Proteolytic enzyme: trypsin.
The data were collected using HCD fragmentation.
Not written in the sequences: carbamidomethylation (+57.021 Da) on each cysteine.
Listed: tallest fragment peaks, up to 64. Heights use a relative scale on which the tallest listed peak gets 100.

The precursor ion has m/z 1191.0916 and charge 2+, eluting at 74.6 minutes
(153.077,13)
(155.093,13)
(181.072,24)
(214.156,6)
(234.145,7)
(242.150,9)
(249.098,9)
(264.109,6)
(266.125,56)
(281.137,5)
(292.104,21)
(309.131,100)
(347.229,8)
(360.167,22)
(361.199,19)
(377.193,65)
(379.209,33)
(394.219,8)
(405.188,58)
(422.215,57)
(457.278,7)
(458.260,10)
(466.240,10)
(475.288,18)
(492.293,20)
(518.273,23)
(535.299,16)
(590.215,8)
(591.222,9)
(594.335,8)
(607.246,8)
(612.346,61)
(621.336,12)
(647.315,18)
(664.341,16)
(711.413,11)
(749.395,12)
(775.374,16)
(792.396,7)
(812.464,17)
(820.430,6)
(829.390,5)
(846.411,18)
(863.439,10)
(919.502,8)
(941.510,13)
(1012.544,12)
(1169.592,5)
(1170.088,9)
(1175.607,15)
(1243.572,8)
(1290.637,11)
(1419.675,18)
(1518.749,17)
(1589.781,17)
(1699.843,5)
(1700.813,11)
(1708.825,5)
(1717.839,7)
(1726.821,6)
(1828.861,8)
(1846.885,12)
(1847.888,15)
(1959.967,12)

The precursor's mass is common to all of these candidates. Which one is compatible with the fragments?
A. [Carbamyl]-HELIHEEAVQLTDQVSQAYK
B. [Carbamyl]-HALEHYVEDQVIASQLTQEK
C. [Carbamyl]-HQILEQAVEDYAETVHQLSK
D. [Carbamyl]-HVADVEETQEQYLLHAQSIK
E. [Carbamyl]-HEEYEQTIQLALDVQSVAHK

C, which is [Carbamyl]-HQILEQAVEDYAETVHQLSK. Matches among the b and y ions: 2 for A, 1 for B, 23 for C, 3 for D and 2 for E.

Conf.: 0.99
Peak labels:
153.077: a1
181.072: b1
214.156: int QI-CO
234.145: y2
242.150: int QI
266.125: int HQ
281.137: a2
292.104: b2-NH3
309.131: b2
347.229: y3
379.209: int HQL
394.219: a3
405.188: b3-NH3
422.215: b3
457.278: y4-H2O
458.260: y4-NH3
466.240: int TVHQ
475.288: y4
518.273: b4-NH3
535.299: b4
594.335: y5-H2O
612.346: y5
647.315: b5-NH3
664.341: b5
711.413: y6
775.374: b6-NH3
792.396: b6
812.464: y7
846.411: b7-NH3
863.439: b7
941.510: y8
1012.544: y9
1175.607: y10
1290.637: y11
1419.675: y12
1518.749: y13
1589.781: y14
1699.843: y15-H2O
1700.813: y15-NH3
1717.839: y15
1828.861: y16-H2O
1846.885: y16
1847.888: y16 13C
1959.967: y17